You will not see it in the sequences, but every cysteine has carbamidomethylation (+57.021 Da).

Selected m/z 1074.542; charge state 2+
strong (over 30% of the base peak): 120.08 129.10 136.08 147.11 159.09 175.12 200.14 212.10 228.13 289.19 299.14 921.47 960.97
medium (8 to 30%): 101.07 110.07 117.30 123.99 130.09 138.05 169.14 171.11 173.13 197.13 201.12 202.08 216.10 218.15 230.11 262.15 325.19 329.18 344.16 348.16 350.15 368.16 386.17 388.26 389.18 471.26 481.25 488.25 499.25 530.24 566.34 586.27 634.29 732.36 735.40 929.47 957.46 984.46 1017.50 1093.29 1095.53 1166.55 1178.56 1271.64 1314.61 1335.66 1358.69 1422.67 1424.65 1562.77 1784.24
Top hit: NLPNSSLSGDEIWSM[Oxidation]LVAAK
P(correct): 90%
Also possible: nothing close
Modified residues: oxidation on M15 | Calculated mass: 2147.0569 Da | Bonds covered: 11 of 19 | From protein: Uncharacterized protein (Tb07.26A24.470, Q57X86) | Location: 146-165 | Species: Trypanosoma brucei | Order not shown by the fragments: N4-L7, G9-I12, S14-L16
Ion assignments: y1-H2O+ 129.10, y1-NH3+ 130.09, y1+ 147.11, imm W 159.09, a2+ 200.14, y2-NH3+ 201.12, y2+ 218.15, b2+ 228.13, y3+ 289.19, PNS internal 299.14, b3+ 325.19, SM[Oxidation]L internal 348.16, PNSS internal 386.17, y4+ 388.26, PNSSL internal 499.25, y7+ 735.40, y8+ 921.47, y18++ 960.97, y19++ 1017.50, y12+ 1335.66, y13-CH4SO+ 1358.69, y13+ 1422.67

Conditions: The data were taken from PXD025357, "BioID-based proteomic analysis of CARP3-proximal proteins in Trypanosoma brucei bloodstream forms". Sample: Trypanosoma brucei. The sample: material: cells; time: bloodstream form. Enzyme: trypsin. Instrument of acquisition: Q Exactive. Note that fragments of known charge are reported as if singly charged.